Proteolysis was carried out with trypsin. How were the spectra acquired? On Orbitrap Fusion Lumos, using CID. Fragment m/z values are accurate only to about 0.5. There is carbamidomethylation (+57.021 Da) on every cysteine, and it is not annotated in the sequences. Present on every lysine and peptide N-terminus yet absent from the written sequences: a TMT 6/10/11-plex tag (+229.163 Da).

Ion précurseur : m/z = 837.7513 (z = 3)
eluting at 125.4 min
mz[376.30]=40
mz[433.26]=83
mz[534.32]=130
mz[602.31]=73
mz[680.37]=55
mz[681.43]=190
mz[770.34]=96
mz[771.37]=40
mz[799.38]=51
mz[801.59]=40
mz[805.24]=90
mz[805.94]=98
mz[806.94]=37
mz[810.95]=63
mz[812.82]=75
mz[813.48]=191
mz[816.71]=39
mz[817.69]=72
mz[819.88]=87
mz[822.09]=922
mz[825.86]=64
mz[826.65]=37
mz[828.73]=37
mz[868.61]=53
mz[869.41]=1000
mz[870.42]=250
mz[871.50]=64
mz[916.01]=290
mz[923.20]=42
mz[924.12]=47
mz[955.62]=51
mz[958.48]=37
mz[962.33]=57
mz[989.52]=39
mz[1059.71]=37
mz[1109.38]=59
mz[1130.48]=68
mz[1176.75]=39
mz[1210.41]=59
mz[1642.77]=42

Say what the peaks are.
y1 = 376.30; y2 = 433.26; y3 = 534.32; y4 = 681.43; y6 = 958.48; y8 = 1130.48; y10²⁺ = 680.37; y13 = 1642.77; y13²⁺ = 822.09; y16²⁺ = 955.62; b3 = 602.31; b5 = 770.34; b6 = 869.41; b15²⁺ = 916.01; b16²⁺ = 989.52; y13-H2O²⁺ = 812.82; b5+i = 771.37; b6+i = 870.42

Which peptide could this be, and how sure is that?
{"EDQPAVPGETQGDNYFTGK": 0.99}

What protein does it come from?
WD repeat-containing protein 3 (Wdr3, Q8BHB4), residues 729 to 747.